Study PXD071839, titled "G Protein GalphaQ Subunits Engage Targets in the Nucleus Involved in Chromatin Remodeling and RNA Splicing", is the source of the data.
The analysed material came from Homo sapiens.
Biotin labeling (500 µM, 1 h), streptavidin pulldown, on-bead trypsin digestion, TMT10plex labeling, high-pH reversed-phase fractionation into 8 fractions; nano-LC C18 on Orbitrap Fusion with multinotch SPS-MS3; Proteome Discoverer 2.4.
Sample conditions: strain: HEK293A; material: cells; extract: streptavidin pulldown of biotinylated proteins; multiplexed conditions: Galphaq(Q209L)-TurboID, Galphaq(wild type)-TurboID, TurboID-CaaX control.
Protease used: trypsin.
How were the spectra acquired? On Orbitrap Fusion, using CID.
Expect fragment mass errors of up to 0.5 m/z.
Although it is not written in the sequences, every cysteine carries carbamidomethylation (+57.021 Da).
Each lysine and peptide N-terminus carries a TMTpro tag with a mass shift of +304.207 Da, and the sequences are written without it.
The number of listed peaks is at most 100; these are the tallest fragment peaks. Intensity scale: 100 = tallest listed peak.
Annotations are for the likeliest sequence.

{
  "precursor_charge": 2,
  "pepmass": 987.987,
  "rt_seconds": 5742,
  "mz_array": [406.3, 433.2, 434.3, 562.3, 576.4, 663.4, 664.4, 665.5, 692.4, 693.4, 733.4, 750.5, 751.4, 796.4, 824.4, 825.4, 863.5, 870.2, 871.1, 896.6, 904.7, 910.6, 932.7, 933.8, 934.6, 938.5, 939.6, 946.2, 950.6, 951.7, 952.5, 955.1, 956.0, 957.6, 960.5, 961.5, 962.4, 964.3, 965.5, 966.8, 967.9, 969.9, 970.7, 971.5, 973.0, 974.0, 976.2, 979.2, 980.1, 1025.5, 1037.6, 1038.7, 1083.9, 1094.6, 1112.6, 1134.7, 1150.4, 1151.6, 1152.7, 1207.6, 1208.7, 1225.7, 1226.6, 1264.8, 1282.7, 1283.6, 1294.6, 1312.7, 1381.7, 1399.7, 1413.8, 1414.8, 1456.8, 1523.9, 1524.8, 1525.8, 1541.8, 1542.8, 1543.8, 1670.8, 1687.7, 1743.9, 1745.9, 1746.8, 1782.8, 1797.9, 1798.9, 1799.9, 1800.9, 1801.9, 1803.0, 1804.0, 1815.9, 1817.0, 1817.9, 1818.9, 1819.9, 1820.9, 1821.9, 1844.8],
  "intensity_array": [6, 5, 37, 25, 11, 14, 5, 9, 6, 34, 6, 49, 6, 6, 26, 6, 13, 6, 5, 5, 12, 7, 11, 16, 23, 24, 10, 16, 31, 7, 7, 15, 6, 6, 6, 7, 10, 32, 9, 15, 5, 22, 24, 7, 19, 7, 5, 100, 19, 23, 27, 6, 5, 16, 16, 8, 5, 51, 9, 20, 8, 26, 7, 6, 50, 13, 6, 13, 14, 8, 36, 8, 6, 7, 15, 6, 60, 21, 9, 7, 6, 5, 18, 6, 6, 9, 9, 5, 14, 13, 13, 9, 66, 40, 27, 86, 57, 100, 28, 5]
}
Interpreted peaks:
mz,ion
406.3,a1
434.3,b1
562.3,b2
576.4,y6
663.4,y7
664.4,y7 iso1
665.5,a3
693.4,b3
733.4,y8-NH3
750.5,y8
751.4,y8 iso1
796.4,a4
824.4,b4
825.4,b4 iso1
863.5,y9
910.6,a5
938.5,b5
939.6,b5 iso1
950.6,y10
951.7,y10 iso1
979.2,precursor-H2O²⁺
1025.5,b6
1037.6,y11
1038.7,y11 iso1
1094.6,b7-H2O
1112.6,b7
1134.7,y12-NH3
1151.6,y12
1152.7,y12 iso1
1207.6,b8-H2O
1225.7,b8
1226.6,b8 iso1
1264.8,y13-H2O
1282.7,y13
1283.6,y13 iso1
1294.6,b9-H2O
1312.7,b9
1381.7,b10-H2O
1399.7,b10
1413.8,y14
1414.8,y14 iso1
1456.8,b11
1523.9,y15-H2O
1524.8,y15-NH3
1541.8,y15
1542.8,y15 iso1
1670.8,b14-NH3
1687.7,b14
1782.8,b15-H2O
1800.9,b15
1801.9,b15 iso1
Hits:
#1 EQMMNSSISSGSGSLR	0.99
Calculated monoisotopic mass: 1973.9471 Da; Bond coverage: 13 of 15; Protein match: Disks large homolog 1 (DLG1, Q12959); Residues: 562-577; Species: Homo sapiens; Observed mass: 1973.959 Da